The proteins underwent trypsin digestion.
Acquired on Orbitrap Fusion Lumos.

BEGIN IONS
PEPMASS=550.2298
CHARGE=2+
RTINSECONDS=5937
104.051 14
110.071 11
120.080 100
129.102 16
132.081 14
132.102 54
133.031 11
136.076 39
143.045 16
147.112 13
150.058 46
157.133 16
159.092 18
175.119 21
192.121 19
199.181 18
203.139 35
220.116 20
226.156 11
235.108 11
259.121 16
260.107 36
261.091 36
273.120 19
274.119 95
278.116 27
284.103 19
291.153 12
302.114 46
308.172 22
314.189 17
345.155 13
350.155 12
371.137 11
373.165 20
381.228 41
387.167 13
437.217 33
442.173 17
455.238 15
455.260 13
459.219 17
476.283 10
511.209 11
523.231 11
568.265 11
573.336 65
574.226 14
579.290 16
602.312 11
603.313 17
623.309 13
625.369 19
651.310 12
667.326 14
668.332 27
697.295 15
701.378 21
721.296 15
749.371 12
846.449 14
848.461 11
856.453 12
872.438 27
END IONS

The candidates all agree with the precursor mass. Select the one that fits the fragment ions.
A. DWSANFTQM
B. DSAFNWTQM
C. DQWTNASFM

Candidate A, DWSANFTQM. How many b and y ions match? 5 for A, 3 for B and 1 for C.

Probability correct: 0.99
Fragment assignments: 104.05: Imm-M | 120.08: Imm-F | 150.06: y1 | 159.09: Imm-W | 260.11: y2-H2O | 261.09: y2-NH3 | 273.12: internal SAN | 274.12: a2 | 278.12: y2 | 284.10: b2-H2O | 302.11: b2 | 345.16: internal WSA | 371.14: b3-H2O | 442.17: b4-H2O | 574.23: b5 | 721.30: b6